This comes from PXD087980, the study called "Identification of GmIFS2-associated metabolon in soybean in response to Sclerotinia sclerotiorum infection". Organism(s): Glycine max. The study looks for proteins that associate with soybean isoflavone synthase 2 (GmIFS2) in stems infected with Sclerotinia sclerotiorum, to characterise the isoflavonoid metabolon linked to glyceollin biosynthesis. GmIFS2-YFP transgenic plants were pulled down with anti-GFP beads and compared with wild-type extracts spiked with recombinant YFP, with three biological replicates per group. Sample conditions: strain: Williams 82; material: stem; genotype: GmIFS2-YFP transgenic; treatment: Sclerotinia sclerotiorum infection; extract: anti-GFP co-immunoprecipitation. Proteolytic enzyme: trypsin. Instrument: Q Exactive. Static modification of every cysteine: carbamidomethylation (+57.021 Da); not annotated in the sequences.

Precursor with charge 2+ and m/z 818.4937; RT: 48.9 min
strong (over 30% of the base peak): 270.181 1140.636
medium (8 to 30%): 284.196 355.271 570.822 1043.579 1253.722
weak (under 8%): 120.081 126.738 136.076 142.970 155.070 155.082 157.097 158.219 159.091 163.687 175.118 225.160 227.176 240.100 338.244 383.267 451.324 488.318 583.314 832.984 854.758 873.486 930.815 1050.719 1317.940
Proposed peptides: {"VGLLLPGLQQELVTR": 0.99}
Modifications: none; Calculated mass: 1634.9719 Da; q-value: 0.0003; Precursor neutral mass: 1634.973 Da; Residues whose order the peaks leave open: V1-G2, G7-L8, Q9-E11, L12-T14
Fragment matches: 155.082 internal PG; 157.097 b2; 175.118 y1; 227.176 internal LL; 270.181 b3; 284.196 internal GLL; 355.271 a4; 383.267 b4; 488.318 y4; 570.822 y10^2; 873.486 y7; 1043.579 y9; 1140.636 y10; 1253.722 y11